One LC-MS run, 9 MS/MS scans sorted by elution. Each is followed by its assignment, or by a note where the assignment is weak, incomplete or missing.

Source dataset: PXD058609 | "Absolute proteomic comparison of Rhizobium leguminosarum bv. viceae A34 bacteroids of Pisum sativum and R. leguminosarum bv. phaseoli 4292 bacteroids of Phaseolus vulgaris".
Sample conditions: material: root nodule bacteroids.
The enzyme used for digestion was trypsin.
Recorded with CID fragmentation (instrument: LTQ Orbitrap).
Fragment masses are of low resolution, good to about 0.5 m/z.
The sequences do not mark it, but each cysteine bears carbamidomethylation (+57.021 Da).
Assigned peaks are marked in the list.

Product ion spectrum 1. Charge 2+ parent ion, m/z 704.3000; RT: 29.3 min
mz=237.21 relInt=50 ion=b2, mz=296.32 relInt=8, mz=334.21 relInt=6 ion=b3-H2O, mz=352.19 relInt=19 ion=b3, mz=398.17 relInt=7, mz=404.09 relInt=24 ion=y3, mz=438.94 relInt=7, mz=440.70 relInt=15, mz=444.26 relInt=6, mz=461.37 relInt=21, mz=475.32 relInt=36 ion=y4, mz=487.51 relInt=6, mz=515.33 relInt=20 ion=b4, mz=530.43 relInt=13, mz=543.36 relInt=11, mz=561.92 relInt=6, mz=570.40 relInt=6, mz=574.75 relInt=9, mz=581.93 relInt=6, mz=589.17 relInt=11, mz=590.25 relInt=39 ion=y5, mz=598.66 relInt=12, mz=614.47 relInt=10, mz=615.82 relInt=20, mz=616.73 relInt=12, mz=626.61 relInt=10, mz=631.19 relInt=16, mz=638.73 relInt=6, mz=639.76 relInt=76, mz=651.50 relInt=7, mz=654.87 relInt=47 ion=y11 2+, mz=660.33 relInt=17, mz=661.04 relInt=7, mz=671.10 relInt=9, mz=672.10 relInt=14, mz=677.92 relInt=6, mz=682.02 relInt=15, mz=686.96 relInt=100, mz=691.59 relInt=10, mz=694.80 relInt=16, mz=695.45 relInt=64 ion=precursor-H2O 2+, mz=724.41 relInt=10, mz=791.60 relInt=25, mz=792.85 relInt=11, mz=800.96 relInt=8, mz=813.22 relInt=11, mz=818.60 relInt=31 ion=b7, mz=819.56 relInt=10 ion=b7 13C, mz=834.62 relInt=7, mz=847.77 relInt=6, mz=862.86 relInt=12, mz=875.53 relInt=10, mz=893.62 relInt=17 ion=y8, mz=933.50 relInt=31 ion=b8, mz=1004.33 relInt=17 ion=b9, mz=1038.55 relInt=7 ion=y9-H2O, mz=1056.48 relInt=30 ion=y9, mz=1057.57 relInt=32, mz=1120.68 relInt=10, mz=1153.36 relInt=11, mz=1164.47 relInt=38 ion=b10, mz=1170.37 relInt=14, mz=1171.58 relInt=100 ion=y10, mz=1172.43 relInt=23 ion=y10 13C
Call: VHDYTSDN[+0.9840]ACPK (almost certain)
Modifications: deamidation on N8 | Bonds covered: 8 of 11 | Measured neutral mass: 1406.585 Da

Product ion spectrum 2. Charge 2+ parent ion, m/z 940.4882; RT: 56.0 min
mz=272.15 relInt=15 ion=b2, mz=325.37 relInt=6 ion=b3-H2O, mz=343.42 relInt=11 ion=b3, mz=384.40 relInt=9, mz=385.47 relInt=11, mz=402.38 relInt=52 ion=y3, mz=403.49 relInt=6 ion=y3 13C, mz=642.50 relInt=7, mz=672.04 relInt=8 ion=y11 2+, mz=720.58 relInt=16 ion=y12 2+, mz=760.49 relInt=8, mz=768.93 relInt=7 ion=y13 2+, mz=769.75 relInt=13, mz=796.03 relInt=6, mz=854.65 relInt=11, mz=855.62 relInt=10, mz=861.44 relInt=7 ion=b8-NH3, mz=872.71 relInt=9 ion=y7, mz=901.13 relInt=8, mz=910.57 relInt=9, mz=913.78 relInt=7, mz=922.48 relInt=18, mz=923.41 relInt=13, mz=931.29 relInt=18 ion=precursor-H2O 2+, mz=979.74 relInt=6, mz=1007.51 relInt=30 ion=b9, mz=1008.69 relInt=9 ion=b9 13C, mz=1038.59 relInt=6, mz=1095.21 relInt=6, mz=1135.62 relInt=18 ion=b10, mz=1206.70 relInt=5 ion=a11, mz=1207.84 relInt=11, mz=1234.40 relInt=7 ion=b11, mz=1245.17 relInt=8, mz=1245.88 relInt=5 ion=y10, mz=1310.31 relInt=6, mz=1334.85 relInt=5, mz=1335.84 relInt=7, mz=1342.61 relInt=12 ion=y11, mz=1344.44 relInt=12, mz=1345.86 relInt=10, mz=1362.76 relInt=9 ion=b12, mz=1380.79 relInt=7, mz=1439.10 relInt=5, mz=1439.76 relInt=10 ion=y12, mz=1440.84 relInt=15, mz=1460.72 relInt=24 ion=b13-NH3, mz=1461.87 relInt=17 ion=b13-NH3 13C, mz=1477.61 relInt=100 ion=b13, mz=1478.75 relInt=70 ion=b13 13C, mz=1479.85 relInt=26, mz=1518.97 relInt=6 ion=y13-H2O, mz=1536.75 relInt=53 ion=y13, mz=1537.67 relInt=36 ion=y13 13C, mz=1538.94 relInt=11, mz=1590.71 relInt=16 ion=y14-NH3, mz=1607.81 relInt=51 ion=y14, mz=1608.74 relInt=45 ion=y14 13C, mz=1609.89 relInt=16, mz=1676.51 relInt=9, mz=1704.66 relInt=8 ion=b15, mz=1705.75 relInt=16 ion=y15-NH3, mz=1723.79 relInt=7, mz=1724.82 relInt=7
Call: RDAPPPPFEQVQDQVR isolated at M+1 (almost certain)
Modifications: none | Bonds covered: 11 of 15 | Measured neutral mass: 1878.962 Da (M+1 peak)

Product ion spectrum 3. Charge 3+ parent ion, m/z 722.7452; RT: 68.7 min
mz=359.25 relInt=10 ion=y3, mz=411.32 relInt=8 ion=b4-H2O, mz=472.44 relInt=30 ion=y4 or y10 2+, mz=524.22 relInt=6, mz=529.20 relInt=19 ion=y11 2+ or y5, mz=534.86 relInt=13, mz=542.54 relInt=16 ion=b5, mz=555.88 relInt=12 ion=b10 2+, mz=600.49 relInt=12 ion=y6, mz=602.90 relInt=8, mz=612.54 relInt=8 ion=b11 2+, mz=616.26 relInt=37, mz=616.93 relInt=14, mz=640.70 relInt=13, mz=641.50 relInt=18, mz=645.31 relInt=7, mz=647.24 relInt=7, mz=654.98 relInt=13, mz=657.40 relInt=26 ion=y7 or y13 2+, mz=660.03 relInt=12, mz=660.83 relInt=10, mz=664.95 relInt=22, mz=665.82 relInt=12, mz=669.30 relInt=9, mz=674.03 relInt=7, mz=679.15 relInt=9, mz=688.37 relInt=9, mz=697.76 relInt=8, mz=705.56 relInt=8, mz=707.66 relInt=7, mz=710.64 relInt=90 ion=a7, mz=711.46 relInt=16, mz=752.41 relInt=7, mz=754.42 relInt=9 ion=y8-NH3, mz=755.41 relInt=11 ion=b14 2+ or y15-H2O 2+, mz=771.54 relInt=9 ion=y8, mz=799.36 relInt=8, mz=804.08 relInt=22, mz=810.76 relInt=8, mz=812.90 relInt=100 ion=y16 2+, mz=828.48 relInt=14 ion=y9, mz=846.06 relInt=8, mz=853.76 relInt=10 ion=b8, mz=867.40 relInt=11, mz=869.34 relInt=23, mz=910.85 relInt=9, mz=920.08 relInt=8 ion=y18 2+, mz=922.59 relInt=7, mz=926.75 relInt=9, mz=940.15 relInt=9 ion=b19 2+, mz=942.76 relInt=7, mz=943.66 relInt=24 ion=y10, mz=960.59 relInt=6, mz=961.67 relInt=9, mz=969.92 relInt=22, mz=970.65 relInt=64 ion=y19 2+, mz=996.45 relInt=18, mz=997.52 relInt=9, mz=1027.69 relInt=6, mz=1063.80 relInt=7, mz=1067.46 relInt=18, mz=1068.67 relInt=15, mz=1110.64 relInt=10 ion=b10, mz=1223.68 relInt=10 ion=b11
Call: ILTTLPVDKEIN[+0.9840]GNGAGIAIR (highly likely); or ILTTLPVDKEINGN[+0.9840]GAGIAIR (less likely)
Modifications: deamidation on N12 | Bonds covered: 11 of 20 | Measured neutral mass: 2165.214 Da

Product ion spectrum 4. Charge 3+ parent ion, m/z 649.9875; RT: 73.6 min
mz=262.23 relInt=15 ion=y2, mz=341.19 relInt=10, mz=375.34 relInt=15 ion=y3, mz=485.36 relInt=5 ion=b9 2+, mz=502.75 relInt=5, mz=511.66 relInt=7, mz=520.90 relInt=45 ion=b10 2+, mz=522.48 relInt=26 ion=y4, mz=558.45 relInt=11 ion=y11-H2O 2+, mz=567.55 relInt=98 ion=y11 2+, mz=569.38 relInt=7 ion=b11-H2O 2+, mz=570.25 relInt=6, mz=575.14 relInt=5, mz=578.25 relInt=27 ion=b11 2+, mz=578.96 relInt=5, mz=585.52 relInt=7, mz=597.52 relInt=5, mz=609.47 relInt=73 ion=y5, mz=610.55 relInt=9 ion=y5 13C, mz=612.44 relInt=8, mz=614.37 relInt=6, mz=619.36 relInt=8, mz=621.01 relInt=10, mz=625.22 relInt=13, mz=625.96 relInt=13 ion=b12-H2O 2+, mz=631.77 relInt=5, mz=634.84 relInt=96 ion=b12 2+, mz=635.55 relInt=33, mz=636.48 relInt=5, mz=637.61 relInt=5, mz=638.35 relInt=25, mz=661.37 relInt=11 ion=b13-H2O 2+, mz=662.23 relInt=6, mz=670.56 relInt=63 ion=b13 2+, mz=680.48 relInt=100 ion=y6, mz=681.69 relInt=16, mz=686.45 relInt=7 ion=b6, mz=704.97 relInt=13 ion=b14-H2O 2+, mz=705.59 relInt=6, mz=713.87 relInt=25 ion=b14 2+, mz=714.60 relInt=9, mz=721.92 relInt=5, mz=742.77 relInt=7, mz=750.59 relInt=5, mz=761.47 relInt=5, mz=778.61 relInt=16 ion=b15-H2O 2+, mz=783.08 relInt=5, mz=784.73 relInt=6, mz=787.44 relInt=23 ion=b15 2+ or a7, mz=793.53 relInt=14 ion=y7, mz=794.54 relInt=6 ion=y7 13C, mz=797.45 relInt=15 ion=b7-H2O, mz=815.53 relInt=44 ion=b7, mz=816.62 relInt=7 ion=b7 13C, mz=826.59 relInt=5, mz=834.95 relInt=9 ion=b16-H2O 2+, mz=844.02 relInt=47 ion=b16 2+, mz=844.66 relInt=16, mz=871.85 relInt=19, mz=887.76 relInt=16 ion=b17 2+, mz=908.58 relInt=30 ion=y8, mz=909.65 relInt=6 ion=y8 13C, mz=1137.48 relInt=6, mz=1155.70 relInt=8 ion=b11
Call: ERVN[+0.9840]GEEPGADIASFLSR (highly likely)
Modifications: deamidation on N4 | Bonds covered: 11 of 17 | Measured neutral mass: 1946.941 Da

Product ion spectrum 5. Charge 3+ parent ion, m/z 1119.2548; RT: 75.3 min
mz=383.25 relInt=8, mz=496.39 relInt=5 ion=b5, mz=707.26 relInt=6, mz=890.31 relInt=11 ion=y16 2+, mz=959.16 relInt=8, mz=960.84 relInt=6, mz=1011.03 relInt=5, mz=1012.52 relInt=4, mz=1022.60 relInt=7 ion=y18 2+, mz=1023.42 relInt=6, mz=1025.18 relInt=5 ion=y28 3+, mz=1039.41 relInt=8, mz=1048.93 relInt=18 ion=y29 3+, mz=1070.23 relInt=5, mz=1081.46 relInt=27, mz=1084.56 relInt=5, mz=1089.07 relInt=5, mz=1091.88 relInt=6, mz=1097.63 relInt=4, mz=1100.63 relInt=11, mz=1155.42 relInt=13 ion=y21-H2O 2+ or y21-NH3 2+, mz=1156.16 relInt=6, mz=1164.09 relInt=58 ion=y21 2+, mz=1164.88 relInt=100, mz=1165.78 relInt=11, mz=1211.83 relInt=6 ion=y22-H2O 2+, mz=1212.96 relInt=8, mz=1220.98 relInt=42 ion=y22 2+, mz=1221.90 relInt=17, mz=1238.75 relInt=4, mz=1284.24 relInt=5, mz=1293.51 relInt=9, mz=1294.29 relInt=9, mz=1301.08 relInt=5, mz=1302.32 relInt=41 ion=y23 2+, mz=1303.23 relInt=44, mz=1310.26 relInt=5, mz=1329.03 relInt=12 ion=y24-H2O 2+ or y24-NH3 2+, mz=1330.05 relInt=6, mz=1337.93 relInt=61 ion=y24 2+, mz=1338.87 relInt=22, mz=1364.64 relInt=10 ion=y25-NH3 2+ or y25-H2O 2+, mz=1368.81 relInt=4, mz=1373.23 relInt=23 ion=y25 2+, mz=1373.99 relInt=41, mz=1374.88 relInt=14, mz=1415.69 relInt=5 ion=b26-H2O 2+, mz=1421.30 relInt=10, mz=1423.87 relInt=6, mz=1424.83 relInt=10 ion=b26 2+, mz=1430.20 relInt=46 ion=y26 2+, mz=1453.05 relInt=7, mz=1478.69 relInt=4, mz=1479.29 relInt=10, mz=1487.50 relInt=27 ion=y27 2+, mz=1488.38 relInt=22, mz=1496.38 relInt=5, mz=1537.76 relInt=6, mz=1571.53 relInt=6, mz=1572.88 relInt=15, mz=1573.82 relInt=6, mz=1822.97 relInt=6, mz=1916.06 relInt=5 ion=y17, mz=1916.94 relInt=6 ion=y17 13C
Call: LPAVDIAAYIPGEKHGTREVFEQNVLAAGCK isolated at M+2 (about even); or LPAVDIAAYIPGEKHGTREVFEQN[+0.9840]VLAAGCK isolated at M+1 (less likely); or LPAVDIAAYIPGEKHGTREVFEQ[+0.9840]NVLAAGCK isolated at M+1 (less likely)
Source protein: Phosphonate ABC transporter substrate-binding protein (GFL91_21465, A0A4R0BQ64) | Position in protein: 161-191 | Taxon: Rhizobium leguminosarum | Measured neutral mass: 3354.743 Da (M+2 peak)

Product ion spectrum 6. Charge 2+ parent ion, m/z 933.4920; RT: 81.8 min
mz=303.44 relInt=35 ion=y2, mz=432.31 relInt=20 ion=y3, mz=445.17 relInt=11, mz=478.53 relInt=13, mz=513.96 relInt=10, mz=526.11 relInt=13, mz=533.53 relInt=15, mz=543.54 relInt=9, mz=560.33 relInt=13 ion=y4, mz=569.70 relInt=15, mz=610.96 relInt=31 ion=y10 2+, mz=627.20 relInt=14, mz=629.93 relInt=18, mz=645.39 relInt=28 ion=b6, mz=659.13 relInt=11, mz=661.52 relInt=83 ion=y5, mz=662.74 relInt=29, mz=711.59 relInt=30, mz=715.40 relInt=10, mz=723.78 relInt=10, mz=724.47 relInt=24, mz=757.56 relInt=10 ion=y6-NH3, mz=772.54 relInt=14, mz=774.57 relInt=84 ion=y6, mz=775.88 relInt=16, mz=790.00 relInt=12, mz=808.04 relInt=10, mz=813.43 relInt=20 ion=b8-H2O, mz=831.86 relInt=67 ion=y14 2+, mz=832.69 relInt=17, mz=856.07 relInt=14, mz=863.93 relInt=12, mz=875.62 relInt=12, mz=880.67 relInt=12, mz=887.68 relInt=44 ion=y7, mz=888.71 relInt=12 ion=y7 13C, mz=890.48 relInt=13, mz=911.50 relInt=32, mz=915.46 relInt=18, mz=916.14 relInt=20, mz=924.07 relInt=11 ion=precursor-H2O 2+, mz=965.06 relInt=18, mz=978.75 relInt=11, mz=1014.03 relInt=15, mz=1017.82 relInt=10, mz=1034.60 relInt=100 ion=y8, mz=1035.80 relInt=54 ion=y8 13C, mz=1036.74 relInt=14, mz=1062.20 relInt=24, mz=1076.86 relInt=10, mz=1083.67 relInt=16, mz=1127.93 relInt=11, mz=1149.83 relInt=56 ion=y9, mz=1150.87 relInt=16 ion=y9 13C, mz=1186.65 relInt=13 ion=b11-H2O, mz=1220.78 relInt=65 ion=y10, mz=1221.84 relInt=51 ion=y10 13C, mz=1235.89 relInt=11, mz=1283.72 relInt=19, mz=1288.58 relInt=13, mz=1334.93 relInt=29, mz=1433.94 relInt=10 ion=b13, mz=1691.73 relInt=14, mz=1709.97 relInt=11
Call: SDTDLLADFILTKEQR isolated at M+1 (almost certain)
Modifications: none | Bonds covered: 10 of 15 | Source protein: NifX-associated nitrogen fixation protein (D2JUE5) | Position in protein: 16-31 | Taxon: Rhizobium leguminosarum | Measured neutral mass: 1864.969 Da (M+1 peak)

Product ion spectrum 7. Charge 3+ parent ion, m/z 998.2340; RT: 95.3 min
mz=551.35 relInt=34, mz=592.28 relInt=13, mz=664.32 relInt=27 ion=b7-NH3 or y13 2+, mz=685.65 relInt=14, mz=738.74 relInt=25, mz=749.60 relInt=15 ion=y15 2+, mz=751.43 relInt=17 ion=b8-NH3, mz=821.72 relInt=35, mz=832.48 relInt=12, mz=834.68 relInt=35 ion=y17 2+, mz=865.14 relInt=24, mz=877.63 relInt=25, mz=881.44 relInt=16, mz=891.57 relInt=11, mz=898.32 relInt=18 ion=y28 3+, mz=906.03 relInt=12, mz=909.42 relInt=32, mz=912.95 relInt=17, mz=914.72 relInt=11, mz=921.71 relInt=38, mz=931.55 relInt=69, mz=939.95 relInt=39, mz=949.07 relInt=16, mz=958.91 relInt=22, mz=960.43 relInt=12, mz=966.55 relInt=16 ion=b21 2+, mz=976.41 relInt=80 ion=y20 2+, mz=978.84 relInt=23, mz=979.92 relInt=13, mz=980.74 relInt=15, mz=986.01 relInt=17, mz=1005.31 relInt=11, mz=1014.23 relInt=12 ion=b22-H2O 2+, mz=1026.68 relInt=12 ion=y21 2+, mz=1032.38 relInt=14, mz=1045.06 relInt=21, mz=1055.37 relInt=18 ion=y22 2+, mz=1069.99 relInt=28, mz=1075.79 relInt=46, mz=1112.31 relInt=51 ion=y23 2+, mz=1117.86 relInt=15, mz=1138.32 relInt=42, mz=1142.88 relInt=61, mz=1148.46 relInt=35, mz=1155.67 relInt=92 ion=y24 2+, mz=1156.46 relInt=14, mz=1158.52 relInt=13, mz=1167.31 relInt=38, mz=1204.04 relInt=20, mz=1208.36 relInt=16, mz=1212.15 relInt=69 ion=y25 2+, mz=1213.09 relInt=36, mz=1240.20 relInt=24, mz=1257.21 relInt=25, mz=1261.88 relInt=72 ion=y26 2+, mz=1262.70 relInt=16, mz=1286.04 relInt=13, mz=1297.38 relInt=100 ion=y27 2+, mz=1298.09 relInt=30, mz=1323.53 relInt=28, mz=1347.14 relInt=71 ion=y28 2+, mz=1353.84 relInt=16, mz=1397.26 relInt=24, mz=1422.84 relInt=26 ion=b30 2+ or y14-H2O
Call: ANLVAVISNGTAVLGLGNIGPLASKPVMEGK isolated at M+2 (highly likely)
Modifications: none | Bonds covered: 12 of 30 | Measured neutral mass: 2991.680 Da (M+2 peak)

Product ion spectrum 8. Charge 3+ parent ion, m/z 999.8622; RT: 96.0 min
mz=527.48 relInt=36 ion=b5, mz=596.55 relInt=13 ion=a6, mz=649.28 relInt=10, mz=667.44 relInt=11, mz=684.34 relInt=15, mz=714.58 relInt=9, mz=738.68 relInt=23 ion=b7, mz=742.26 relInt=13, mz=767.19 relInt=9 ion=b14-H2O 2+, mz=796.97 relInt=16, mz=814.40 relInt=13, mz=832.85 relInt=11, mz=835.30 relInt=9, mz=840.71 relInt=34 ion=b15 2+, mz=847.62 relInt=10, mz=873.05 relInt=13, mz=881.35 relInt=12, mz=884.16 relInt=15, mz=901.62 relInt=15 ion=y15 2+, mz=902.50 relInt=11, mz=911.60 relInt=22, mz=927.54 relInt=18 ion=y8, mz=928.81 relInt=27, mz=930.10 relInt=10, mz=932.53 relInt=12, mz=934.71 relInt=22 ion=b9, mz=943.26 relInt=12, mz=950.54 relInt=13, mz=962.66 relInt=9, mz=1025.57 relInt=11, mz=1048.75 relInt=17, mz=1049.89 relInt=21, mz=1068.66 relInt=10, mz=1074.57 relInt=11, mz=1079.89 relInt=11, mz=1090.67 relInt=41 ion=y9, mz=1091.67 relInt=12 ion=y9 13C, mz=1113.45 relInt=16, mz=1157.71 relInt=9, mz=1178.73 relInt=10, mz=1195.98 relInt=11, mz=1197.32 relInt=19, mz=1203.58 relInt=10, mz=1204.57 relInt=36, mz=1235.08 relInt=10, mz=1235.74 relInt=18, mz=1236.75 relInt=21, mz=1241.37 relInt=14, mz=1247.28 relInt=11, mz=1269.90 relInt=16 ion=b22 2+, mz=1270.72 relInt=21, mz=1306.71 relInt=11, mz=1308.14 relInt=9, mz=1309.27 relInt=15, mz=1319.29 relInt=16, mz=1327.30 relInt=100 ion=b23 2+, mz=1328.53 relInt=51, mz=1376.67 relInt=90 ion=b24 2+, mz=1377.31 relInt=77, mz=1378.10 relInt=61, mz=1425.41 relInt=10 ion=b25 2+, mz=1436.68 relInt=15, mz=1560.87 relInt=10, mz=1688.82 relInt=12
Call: AAIRDPNPVIFLENEILYGQHFDVPK isolated at M+2 (highly likely); or AAIRDPNPVIFLEN[+0.9840]EILYGQHFDVPK isolated at M+1 (less likely)
Modifications: none | Bonds covered: 11 of 25 | Measured neutral mass: 2996.565 Da (M+2 peak)

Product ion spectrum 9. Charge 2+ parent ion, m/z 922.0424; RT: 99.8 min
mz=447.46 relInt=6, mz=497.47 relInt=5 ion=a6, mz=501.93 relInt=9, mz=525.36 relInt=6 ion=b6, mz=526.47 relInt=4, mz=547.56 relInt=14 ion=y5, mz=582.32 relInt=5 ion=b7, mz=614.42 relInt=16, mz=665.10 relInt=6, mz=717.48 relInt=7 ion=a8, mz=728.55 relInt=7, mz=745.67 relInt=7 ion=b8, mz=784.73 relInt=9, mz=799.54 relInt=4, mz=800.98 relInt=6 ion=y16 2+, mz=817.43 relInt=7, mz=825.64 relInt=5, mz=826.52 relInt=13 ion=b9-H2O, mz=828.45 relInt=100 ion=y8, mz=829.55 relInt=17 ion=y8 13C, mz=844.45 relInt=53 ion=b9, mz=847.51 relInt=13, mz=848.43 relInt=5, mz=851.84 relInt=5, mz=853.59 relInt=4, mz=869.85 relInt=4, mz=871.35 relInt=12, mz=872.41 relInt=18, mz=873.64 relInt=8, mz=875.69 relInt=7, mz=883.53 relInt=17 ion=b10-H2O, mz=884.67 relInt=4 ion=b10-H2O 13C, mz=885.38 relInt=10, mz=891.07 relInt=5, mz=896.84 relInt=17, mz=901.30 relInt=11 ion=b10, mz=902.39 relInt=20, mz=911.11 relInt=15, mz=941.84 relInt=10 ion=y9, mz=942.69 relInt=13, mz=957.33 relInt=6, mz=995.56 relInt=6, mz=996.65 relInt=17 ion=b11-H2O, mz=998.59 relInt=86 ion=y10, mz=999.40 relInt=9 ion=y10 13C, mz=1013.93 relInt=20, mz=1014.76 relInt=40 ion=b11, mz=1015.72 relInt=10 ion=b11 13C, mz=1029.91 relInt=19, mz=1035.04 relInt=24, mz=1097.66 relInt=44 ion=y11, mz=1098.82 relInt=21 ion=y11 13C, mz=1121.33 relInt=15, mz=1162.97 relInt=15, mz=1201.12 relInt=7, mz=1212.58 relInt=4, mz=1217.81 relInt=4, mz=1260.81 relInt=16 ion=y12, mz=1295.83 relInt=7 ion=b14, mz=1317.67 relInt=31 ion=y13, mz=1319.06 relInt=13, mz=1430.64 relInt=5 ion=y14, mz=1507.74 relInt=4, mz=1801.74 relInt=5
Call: AGIIGLGYVGLPLAMAVAR isolated at M+1 (almost certain)
Modifications: none | Bonds covered: 9 of 18 | Measured neutral mass: 1842.070 Da (M+1 peak)